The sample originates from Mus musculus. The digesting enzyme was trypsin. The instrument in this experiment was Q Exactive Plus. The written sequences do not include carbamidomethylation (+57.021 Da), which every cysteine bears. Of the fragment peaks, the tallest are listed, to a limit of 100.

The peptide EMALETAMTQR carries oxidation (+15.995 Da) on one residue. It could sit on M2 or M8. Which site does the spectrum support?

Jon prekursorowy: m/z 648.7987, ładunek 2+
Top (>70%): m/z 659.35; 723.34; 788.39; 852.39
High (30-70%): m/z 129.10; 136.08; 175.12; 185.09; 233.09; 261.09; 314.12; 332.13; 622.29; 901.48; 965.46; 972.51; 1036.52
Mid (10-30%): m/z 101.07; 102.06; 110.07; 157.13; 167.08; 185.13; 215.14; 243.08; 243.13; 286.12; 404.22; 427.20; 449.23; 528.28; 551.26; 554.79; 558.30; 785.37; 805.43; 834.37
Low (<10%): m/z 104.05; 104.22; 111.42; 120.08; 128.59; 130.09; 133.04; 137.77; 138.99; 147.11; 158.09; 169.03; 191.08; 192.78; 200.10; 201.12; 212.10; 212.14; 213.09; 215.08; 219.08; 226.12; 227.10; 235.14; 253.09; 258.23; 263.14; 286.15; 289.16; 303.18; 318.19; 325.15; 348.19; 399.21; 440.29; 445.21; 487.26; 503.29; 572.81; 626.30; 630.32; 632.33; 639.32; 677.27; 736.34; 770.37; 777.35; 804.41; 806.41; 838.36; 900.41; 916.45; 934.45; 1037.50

What is seen for b2+ at 261.09, y6+ at 723.34 and y7+ at 852.39 fits M8 and does not fit M2. The modified residue is M8: EMALETAM[+15.9949]TQR.

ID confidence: 0.99
Ion assignments: 101.07 is Q immonium; 102.06 is a1+; 104.05 is M immonium; 157.13 is int. AL-CO; 158.09 is y1-NH3+; 175.12 is y1+; 185.13 is int. AL; 191.08 is int. AM[+15.9949]-CO; 215.14 is int. LE-CO; 219.08 is int. AM[+15.9949]; 233.09 is a2+; 243.08 is b2-H2O+; 243.13 is int. LE; 261.09 is b2+; 286.15 is y2-NH3+; 303.18 is y2+; 314.12 is b3-H2O+; 332.13 is b3+; 404.22 is y3+; 427.20 is b4-H2O+; 445.21 is b4+; 487.26 is y4-CH4SO+; 551.26 is y4+; 558.30 is y5-CH4SO+; 622.29 is y5+; 659.35 is y6-CH4SO+; 723.34 is y6+; 788.39 is y7-CH4SO+; 834.37 is y7-H2O+; 852.39 is y7+; 901.48 is y8-CH4SO+; 965.46 is y8+; 972.51 is y9-CH4SO+